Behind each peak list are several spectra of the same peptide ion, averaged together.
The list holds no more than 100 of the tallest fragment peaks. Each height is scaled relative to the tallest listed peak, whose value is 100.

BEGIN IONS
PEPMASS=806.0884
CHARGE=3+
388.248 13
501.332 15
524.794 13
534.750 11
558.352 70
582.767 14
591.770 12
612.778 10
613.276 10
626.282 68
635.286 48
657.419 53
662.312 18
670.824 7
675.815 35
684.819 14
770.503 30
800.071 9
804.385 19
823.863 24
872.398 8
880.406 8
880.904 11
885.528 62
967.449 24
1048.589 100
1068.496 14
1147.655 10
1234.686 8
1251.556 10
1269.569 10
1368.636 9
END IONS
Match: NNIHPDLYTNSVYDLVGLLQK
Posterior probability: 0.99
Also possible: none in contention
Theoretical neutral mass: 2415.2434 Da | Explained intensity: 93% | Order not fixed by the main ion series: N1-L7, L19-K21
Fragment ions: 388.248 = y3, 501.332 = y4, 524.794 = y9^2, 534.750 = b9^2, 558.352 = y5, 582.767 = b10-18^2, 591.770 = b10^2, 626.282 = b11-18^2, 635.286 = b11^2, 657.419 = y6, 675.815 = b12-18^2, 684.819 = b12^2, 770.503 = y7, 800.071 = parent-18^3, 804.385 = b7, 823.863 = b14^2, 880.406 = b15^2, 880.904 = b15^2+i, 885.528 = y8, 967.449 = b8, 1048.589 = y9, 1068.496 = b9, 1147.655 = y10, 1234.686 = y11, 1251.556 = b11-18, 1269.569 = b11, 1368.636 = b12

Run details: The sample was prepared from Zea mays. The fragments were produced by CID.